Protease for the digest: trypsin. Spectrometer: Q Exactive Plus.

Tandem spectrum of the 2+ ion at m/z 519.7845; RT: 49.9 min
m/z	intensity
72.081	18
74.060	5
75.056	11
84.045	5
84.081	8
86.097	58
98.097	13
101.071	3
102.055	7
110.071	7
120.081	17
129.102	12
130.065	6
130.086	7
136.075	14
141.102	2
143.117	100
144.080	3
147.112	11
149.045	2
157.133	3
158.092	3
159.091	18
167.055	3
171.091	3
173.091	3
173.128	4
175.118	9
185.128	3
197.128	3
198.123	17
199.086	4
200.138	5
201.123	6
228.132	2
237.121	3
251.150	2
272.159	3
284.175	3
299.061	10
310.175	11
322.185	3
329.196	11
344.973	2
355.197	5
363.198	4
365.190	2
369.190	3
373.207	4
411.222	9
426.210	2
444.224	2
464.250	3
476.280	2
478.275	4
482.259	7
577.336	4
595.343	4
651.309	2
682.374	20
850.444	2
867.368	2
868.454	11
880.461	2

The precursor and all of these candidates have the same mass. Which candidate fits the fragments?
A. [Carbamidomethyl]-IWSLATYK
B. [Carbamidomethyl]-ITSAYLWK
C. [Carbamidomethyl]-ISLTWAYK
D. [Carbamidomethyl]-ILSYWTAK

Option: A; peptide: [Carbamidomethyl]-IWSLATYK.

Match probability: 90%
Peak annotations: 74.060 is imm T, 84.081 is imm K-NH3, 86.097 is imm L/I, 129.102 is y1-H2O, 130.086 is y1-NH3, 136.075 is imm Y, 143.117 is a1, 147.112 is y1, 157.133 is int(LA-CO), 159.091 is imm W, 173.091 is int(AT), 173.128 is int(SL-CO), 185.128 is int(LA), 201.123 is int(SL), 272.159 is int(SLA), 310.175 is y2, 329.196 is a2, 373.207 is int(SLAT), 411.222 is y3, 426.210 is b3-H2O, 444.224 is b3, 464.250 is y4-H2O, 482.259 is y4, 577.336 is y5-H2O, 595.343 is y5, 682.374 is y6, 850.444 is y7-H2O, 868.454 is y7